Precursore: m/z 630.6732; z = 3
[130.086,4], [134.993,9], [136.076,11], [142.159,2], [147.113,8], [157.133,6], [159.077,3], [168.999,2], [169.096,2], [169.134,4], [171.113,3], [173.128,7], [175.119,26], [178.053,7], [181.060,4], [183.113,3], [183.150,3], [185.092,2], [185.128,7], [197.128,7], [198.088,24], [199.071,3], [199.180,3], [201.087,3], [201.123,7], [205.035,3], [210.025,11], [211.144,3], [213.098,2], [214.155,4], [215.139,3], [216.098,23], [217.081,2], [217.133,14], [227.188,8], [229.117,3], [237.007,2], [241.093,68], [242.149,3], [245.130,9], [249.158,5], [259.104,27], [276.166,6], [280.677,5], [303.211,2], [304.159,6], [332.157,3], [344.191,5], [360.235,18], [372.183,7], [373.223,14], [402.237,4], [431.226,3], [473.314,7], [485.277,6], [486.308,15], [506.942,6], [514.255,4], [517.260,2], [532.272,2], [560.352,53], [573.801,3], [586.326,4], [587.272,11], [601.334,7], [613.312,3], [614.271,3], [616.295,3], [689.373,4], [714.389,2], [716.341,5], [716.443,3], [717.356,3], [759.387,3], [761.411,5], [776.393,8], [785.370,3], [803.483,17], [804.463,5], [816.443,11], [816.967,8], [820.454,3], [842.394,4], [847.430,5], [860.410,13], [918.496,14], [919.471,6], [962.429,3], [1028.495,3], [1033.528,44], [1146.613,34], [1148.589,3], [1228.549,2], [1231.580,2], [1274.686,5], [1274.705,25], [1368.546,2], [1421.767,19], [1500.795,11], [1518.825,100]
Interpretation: (carb)-SQIPFKIDDSGVSIGKR [90%]
Modified residues: carbamylation on the N-terminus; Precursor mass error: -1.5 ppm; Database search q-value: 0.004; Protein's organism: Saccharomyces cerevisiae
Ions assigned: y1 = 175.119, y2 = 303.211, y3 = 360.235, y4 = 473.314, y5 = 560.352, y5 2+ = 280.677, y7 = 716.443, y8 = 803.483, y8 2+ = 402.237, y9 = 918.496, y10 = 1033.528, y10 2+ = 517.260, y11 = 1146.613, y11 2+ = 573.801, y12 = 1274.705, y13 = 1421.767, y14 = 1518.825, y14 3+ = 506.942, b2 = 259.104, b3 = 372.183, b11 = 1231.580, b11 2+ = 616.295, y14-H2O = 1500.795, b2-H2O = 241.093, a3 = 344.191, int(IG) = 171.113, int(SI-CO) = 173.128, int(SI-H2O) = 183.113, int(IP-CO) = 183.150, int(SI) = 201.123, int(IP) = 211.144, int(QI-CO) = 214.155, int(PF-CO) = 217.133, int(ID) = 229.117, int(QI) = 242.149, int(PF) = 245.130, int(PFK) = 373.223, int(IPFK) = 486.308, int(PFKID) = 601.334

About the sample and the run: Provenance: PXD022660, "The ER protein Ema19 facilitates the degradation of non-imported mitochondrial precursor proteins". The study covers Chlamydomonas reinhardtii and Saccharomyces cerevisiae. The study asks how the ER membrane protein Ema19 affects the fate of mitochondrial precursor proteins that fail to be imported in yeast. Sample conditions: material: cell lysate; medium: full medium with 2% glucose; extract: GFP-Trap co-immunoprecipitation, on-bead tryptic digest. Peptides were produced with trypsin as the protease. Acquired on Q Exactive HF. Processing: isotope clusters collapsed and converted to charge 1; other peaks left as measured.